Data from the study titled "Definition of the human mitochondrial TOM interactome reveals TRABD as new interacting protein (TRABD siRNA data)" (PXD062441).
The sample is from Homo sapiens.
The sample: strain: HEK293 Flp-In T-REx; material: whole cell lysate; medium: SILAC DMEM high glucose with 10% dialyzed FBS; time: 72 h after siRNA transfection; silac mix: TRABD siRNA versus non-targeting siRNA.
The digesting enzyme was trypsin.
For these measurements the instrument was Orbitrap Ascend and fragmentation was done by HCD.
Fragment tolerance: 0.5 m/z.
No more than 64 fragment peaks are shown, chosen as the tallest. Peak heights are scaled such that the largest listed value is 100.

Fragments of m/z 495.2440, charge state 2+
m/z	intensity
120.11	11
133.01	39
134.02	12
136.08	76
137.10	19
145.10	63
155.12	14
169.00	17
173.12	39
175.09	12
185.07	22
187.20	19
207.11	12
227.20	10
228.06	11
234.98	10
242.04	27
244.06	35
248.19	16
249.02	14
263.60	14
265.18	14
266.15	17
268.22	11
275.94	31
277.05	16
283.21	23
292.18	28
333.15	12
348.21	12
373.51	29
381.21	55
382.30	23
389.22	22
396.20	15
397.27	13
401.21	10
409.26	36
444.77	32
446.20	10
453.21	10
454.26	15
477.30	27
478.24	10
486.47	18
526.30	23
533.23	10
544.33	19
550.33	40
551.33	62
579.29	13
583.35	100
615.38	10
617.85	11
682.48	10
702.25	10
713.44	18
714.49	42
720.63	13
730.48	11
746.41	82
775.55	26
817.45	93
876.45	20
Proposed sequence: TAAYGHFGR[Label:13C(6)15N(4)]
Conf.: 99%
Alternative assignments: none found
PTMs: a heavy SILAC label on R9
Theoretical neutral mass: 988.4754 Da
Precursor error: -2.0 ppm
Explained intensity: 44%
Cleavages seen: 8 of 8
Source protein: S-adenosylmethionine synthase isoform type-2 (MAT2A, P31153)
Species: Homo sapiens
Observed mass: 988.473 Da
Order taken from the database: none
Peak assignments: Imm-F = 120.11 | Imm-Y = 136.08 | a2 = 145.10 | b2-H2O = 155.12 | b2 = 173.12 | y1 = 185.07 | y2 = 242.04 | b3 = 244.06 | y3 = 389.22 | y7^2 = 409.26 | y8^2 = 444.77 | b5-H2O = 446.20 | p-H2O^2 = 486.47 | y4 = 526.30 | y5 = 583.35 | y6 = 746.41 | y7 = 817.45